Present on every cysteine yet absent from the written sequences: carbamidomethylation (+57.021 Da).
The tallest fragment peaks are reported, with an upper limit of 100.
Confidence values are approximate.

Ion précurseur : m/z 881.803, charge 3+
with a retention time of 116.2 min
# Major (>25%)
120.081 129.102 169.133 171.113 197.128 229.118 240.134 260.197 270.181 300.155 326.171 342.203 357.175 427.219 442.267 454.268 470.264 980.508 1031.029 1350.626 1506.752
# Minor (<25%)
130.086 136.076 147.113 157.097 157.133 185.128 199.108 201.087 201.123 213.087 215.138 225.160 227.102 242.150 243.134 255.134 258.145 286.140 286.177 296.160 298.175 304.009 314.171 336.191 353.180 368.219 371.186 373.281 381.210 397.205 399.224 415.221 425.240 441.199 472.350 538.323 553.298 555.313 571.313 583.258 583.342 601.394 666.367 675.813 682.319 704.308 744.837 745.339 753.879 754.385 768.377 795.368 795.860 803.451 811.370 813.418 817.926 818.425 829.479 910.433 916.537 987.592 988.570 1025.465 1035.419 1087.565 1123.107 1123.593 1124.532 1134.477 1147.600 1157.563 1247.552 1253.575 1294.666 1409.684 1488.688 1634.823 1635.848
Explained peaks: 147.113: y1, 260.197: y2, 373.281: y3, 472.350: y4, 601.394: y5, 803.451: y7, 916.537: y8, 1147.600: y10, 1294.666: y11, 1409.684: y12, 1506.752: y13, 753.879: y13++, 817.926: y14++, 980.508: y17++, 1031.029: y18++, 1087.565: y19++, 171.113: b2, 270.181: b3, 399.224: b4, 470.264: b5, 583.342: b6, 129.102: y1-H2O, 130.086: y1-NH3, 381.210: b4-H2O, 666.367: b13-H2O++, 442.267: a5, 286.140: internal-GVE, 286.177: internal-AIT, 296.160: internal-EAI-H2O, 298.175: internal-TPV, 300.155: internal-VEA, 314.171: internal-EAI, 326.171: internal-PVE, 357.175: internal-GVEA, 415.221: internal-EAIT, 427.219: internal-TPVE, 454.268: internal-PVEK, 704.308: internal-PDFCAL, 120.081: Imm-F, 754.385: y13++ 13C, 818.425: y14++ 13C
Rank 1: LGVEAITPVEKPDFCALSDEVLLK 99%
Modifications: only the fixed ones
Molecular formula: C119H195N27O38S
Calculated mass: 2642.3877 Da
Share of listed intensity explained: 53%
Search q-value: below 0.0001
Protein's organism: Helicobacter cinaedi
Measured neutral mass: 2642.387 Da
Stretches of unproven order: L1-G2, P8-E10, C15-A16, S18-D19
Probably mixed in: LDLAPEVDVEVMSMSK (2+, m/z 881.93): 229.118: b2, 342.203: b3, 583.258: y5, 811.370: y7, 910.433: y8, 1025.465: y9, 1124.532: y10, 1253.575: y11, 1350.626: y12

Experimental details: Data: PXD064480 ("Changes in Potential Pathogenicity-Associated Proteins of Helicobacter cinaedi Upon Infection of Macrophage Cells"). The biological material was derived from Helicobacter cinaedi CCUG 18818 = ATCC BAA-847. Sample conditions: strain: ATCC BAA-847. The sample was digested using trypsin. The instrument used was Q Exactive HF.